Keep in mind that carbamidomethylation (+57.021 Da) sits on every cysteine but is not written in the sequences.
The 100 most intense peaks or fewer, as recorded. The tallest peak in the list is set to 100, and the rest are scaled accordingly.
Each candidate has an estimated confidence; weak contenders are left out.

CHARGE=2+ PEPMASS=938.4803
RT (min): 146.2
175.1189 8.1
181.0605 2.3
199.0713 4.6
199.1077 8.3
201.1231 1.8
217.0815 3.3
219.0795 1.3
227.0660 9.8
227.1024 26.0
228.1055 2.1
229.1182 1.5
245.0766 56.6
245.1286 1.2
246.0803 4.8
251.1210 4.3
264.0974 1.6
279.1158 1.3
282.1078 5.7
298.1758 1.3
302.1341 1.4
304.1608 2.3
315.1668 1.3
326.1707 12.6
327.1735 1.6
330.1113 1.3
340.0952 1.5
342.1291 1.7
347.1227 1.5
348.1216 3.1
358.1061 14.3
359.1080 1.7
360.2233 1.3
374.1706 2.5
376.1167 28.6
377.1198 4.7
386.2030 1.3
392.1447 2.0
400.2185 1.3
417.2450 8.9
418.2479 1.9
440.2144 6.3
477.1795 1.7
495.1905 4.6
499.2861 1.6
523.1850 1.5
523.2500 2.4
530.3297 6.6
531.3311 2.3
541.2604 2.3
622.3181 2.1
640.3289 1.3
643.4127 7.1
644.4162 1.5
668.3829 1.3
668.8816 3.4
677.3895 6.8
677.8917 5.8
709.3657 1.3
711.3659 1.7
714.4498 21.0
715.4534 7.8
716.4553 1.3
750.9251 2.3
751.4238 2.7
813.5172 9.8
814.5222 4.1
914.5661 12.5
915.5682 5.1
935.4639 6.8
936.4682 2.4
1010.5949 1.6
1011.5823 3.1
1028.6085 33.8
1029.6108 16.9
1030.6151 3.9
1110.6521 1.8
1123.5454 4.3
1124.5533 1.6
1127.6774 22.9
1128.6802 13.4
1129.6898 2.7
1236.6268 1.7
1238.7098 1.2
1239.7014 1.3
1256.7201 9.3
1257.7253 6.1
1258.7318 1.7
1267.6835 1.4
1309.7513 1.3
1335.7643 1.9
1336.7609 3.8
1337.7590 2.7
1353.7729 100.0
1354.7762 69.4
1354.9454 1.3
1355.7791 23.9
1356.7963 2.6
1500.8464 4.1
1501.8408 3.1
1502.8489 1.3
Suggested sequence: EDMFPEVNTVALILER 99%
Modifications: none | Chemical formula: C83H134N20O27S | Monoisotopic mass: 1874.9448 Da | Error: +0.7 ppm | Intensity explained: 91% | Bond coverage: 14 of 15 | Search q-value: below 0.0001 | Protein match: Fibrinogen C-terminal domain-containing protein (fga, A0A8C4DM08)
Assignments: 175.1189 y1 | 199.1077 PE-28 internal | 201.1231 TV internal | 217.0815 a2 | 227.0660 b2-18 | 227.1024 PE internal | 228.1055 PE internal M+1 | 229.1182 EV internal | 245.0766 b2 | 245.1286 FP internal | 246.0803 b2 M+1 | 251.1210 MF-28 internal | 279.1158 MF internal | 304.1608 y2 | 315.1668 VNT internal | 326.1707 PEV internal | 327.1735 PEV internal M+1 | 348.1216 a3 | 358.1061 b3-18 | 359.1080 b3-18 M+1 | 374.1706 FPE internal | 376.1167 b3 | 377.1198 b3 M+1 | 386.2030 NTVA internal | 400.2185 y3-17 | 417.2450 y3 | 418.2479 y3 M+1 | 440.2144 PEVN internal | 495.1905 a4 | 523.1850 b4 | 530.3297 y4 | 531.3311 y4 M+1 | 541.2604 PEVNT internal | 640.3289 PEVNTV internal | 643.4127 y5 | 644.4162 y5 M+1 | 668.3829 y12-18^2 | 668.8816 y12-17^2 | 677.3895 y12^2 | 677.8917 y12^2 M+1 | 714.4498 y6 | 715.4534 y6 M+1 | 716.4553 y6 M+2 | 750.9251 y13^2 | 751.4238 y13^2 M+1 | 813.5172 y7 | 814.5222 y7 M+1 | 914.5661 y8 | 915.5682 y8 M+1 | 1010.5949 y9-18 | 1011.5823 y9-17 | 1028.6085 y9 | 1029.6108 y9 M+1 | 1030.6151 y9 M+2 | 1110.6521 y10-17 | 1127.6774 y10 | 1128.6802 y10 M+1 | 1129.6898 y10 M+2 | 1238.7098 y11-18 | 1239.7014 y11-17 | 1256.7201 y11 | 1257.7253 y11 M+1 | 1258.7318 y11 M+2 | 1335.7643 y12-18 | 1353.7729 y12 | 1354.7762 y12 M+1 | 1355.7791 y12 M+2 | 1500.8464 y13 | 1501.8408 y13 M+1 | 1502.8489 y13 M+2

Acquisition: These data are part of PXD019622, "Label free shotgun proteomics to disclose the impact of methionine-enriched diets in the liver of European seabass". Sampled organism(s): Dicentrarchus labrax. Conditions of this sample: material: liver; time: 85 days of feeding. Digestion: trypsin. Tandem mass spectra were obtained on Q Exactive.